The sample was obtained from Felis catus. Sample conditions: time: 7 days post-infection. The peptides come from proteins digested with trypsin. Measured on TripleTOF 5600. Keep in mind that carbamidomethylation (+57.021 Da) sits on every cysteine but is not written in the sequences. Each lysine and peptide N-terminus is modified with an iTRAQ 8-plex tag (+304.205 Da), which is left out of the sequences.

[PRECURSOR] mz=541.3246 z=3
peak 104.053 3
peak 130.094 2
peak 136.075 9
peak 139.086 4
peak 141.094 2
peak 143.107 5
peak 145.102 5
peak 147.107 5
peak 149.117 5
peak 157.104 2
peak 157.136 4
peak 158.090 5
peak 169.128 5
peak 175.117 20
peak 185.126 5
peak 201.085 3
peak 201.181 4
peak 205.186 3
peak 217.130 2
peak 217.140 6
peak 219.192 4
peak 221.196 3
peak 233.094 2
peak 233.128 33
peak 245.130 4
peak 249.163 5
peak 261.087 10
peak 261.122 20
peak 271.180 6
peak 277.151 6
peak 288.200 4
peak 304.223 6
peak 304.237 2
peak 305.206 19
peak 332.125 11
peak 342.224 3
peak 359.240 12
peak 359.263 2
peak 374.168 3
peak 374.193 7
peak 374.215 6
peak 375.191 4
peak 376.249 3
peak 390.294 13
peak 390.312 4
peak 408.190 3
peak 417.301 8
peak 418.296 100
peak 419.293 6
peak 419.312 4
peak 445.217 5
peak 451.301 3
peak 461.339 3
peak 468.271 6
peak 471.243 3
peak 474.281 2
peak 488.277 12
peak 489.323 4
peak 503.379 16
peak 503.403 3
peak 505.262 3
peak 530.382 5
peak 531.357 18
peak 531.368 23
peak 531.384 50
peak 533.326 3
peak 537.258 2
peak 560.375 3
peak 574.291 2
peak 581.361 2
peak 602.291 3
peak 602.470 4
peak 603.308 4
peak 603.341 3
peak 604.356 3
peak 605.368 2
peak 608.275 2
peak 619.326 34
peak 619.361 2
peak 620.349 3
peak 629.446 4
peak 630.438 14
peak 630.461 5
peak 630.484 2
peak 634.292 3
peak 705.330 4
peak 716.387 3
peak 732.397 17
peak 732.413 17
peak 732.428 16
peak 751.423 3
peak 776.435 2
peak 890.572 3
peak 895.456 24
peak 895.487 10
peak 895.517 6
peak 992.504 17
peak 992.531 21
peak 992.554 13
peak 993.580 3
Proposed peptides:
1. LLVPYLMEAIR [firm]
PTMs: only the fixed ones; Chemical formula: C69[13C]7H128N17[15N]O18S; Bond coverage: 10 of 10; Protein: 3-hydroxyacyl-CoA dehydrogenase (HADH, A0ABI7YAW0); Location: 228-238; Organism: Felis catus
Peaks accounted for: 175.117 is y1 +R | 288.200 is y2 +I | 359.240 is y3 +A | 488.277 is y4 +E | 619.326 is y5 +M | 732.413 is y6 +L | 895.456 is y7 +Y | 992.531 is y8 +P | 418.296 is b1 +L | 531.384 is b2 +L | 630.438 is b3 +V | 890.572 is b5 +PY | 158.090 is y1-NH3 | 271.180 is y2-NH3 | 602.291 is y5-NH3 | 390.294 is a1 | 503.379 is a2 | 185.126 is int. AI | 201.085 is int. EA | 233.128 is int. PY-CO | 245.130 is int. LM | 261.122 is int. PY | 332.125 is int. MEA | 634.292 is int. PYLME | 705.330 is int. PYLMEA | 104.053 is immonium M | 136.075 is immonium Y